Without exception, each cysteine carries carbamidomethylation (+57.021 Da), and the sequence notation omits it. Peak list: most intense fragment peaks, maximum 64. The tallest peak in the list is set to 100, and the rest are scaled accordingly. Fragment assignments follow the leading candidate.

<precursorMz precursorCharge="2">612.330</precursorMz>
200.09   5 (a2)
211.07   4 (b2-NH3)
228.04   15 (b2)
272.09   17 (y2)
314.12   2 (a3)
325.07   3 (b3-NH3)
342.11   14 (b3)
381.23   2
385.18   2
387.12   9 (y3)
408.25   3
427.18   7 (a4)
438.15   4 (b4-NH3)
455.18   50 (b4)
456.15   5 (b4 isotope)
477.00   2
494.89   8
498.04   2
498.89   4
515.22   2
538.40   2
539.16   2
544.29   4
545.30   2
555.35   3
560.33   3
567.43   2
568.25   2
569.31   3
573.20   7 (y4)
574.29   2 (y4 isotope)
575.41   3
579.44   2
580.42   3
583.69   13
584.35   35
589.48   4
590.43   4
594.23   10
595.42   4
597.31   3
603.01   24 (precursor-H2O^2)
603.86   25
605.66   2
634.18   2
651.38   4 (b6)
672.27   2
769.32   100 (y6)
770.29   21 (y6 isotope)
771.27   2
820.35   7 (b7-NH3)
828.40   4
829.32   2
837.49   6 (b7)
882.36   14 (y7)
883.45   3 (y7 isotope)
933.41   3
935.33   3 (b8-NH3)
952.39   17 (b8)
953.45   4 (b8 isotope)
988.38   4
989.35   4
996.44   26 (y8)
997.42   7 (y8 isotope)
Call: NLNLPVWDPR [99%]
Mods: none; Intensity explained: 68%; Bond coverage: 6 of 9; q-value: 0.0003; Measured neutral mass: 1222.645 Da; Residues the ladder does not order: N1-L2, P5-V6, P9-R10

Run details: Recorded for this sample: run type: standard; material: synthetic tryptic peptide pool. Run on Orbitrap Fusion ETD, fragmented with CID. MS2 resolution: low (0.5 m/z tolerance). Source: synthetic peptides.